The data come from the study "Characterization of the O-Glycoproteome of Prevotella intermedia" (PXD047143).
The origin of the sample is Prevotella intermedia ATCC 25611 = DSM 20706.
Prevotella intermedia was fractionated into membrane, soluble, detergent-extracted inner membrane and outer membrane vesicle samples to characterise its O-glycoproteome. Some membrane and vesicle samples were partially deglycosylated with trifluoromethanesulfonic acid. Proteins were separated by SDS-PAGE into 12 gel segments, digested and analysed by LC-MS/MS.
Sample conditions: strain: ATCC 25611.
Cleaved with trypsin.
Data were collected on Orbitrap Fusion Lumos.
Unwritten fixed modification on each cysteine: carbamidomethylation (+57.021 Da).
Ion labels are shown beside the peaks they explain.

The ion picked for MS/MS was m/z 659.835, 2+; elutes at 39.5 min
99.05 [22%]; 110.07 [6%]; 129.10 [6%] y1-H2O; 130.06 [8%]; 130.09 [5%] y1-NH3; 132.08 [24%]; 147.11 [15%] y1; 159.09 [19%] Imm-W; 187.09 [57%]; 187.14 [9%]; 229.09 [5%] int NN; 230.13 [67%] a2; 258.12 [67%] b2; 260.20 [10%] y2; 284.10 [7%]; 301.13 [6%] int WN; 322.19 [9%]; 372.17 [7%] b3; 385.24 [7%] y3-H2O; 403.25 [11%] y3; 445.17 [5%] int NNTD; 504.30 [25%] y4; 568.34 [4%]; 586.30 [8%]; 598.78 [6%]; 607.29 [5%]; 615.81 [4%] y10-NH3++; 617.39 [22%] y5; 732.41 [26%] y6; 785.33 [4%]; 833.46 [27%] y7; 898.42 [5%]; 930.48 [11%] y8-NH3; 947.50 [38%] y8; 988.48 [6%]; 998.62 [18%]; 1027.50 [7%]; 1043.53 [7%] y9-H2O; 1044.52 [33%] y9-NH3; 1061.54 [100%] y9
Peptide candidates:
#1 AWNNTDLTE[Methyl]LK: 90%
Chemical formula: C58H91N15O20 | Matched intensity: 72% | Cleavages seen: 9 of 10